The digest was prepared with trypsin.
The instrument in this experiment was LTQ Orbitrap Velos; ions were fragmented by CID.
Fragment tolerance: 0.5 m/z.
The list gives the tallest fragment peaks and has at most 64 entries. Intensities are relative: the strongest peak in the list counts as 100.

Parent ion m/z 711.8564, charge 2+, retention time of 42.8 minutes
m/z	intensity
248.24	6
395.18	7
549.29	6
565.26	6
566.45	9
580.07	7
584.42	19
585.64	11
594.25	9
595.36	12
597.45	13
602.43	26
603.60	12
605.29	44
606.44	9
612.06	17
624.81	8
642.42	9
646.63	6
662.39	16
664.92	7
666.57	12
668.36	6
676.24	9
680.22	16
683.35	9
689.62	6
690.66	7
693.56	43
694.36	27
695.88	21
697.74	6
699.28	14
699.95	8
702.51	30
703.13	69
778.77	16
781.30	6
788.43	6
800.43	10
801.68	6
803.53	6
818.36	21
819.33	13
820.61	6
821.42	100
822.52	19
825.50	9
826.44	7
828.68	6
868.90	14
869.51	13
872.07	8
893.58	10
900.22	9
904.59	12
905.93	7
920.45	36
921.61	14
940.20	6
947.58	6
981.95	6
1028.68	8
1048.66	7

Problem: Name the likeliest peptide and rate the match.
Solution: {"SLSSQVDTPIM(+15.99)TK": 0.99}

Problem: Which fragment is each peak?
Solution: {"821.42": "y7", "703.13": "p-18(2+)", "605.29": "y5", "920.45": "y8", "602.43": "b6", "818.36": "b8", "822.52": "y7 13C", "612.06": "y11(2+)", "921.61": "y8 13C", "699.28": "b7-18", "819.33": "b8 13C", "603.60": "b6 13C", "800.43": "b8-18", "606.44": "y5 13C", "1048.66": "y9", "395.18": "y3", "248.24": "y2", "668.36": "y12(2+)"}

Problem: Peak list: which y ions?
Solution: y2, y3, y5, y7, y8, y9, y11 and y12.